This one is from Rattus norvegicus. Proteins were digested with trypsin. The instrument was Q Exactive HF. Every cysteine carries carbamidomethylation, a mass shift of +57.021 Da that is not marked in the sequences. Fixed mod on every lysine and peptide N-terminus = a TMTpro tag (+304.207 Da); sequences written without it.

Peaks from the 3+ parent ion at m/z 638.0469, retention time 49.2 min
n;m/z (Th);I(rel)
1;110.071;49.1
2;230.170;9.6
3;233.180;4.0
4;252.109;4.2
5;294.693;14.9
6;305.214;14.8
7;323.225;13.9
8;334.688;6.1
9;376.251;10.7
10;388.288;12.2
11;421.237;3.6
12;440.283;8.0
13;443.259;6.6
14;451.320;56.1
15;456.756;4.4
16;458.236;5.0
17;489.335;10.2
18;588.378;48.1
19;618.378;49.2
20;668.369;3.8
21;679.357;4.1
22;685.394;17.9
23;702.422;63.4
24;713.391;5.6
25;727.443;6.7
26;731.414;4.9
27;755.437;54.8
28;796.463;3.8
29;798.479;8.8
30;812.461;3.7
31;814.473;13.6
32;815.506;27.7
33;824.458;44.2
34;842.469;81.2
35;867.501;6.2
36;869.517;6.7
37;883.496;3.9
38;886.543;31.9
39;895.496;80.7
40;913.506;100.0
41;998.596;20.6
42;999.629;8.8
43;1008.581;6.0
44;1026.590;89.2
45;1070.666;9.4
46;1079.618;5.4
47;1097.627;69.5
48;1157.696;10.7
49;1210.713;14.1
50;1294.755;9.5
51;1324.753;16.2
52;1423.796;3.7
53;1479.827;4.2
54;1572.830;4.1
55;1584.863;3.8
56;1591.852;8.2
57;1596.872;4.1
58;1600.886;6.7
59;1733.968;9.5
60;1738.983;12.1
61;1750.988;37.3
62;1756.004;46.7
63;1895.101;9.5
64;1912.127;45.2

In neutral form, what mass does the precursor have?
Neutral mass: 1911.119 Da; formula: (m/z − 1.00728) × 3.

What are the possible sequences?
ALEHSALAINHK
Posterior probability: 99%

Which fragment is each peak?
913.506,b6
1026.590,b7
842.469,b5
895.496,b6-H2O
1097.627,b8
702.422,y3
451.320,y1
755.437,b4
618.378,b3
110.071,imm(H)
588.378,y2
1912.127,parent
824.458,b5-H2O
886.543,y5
815.506,y4
998.596,a7
685.394,y3-NH3
1324.753,b10
294.693,y2++
305.214,tag ion
1210.713,b9
814.473,a5
376.251,b1
1157.696,y8
489.335,b2
1294.755,y9
1070.666,y7
999.629,y6
798.479,y4-NH3
727.443,a4
869.517,y5-NH3
1008.581,b7-H2O
1079.618,b8-H2O
731.414,b11++
252.109,internal NH
1423.796,y10

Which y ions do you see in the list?
y1, y2, y3, y4, y5, y6, y7, y8, y9 and y10.

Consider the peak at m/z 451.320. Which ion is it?
mz=451.320; ion=y1; description=the last residue (K), charge 1+

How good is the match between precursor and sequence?
Theoretical m/z = 638.0469, thus error = +0.1 ppm.